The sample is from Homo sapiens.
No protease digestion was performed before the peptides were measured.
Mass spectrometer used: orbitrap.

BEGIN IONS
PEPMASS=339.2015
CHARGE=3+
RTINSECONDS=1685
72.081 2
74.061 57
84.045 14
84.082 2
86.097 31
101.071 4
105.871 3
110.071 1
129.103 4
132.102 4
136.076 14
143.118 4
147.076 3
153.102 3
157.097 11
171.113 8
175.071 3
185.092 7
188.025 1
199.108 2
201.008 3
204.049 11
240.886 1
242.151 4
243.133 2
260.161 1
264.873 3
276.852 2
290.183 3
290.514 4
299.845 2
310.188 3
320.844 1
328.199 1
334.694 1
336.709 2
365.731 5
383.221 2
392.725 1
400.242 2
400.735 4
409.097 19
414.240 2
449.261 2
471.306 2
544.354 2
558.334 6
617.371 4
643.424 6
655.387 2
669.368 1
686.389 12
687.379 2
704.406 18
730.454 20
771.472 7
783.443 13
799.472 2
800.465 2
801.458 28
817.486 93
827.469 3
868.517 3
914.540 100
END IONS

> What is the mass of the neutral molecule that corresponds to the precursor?
Neutral mass = 3 × (m/z − 1.00728) = 1014.583 Da.

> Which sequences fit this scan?
TPSSVRKQL
Match confidence: very high

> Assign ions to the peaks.
ion	m/z
imm. V	72.081
a1+	74.061
imm. Q-NH3	84.045
imm. K-NH3	84.082
imm. L/I	86.097
imm. Q	101.071
y1+	132.102
internal SS-CO	147.076
internal PS-CO	157.097
a2+	171.113
internal SS	175.071
internal PS	185.092
b2+	199.108
y2-H2O+	242.151
y2-NH3+	243.133
y2+	260.161
y6++	365.731
y7-H2O++	400.242
y7-NH3++	400.735
y8-NH3++	449.261
internal SVRK	471.306
y4+	544.354
y5+	643.424
internal PSSVRK	655.387
y6+	730.454
y7-H2O+	799.472
y7-NH3+	800.465
y7+	817.486
y8+	914.540

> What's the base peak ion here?
m/z 914.540, ion y8+, the last 8 residues (PSSVRKQL), charge 1+.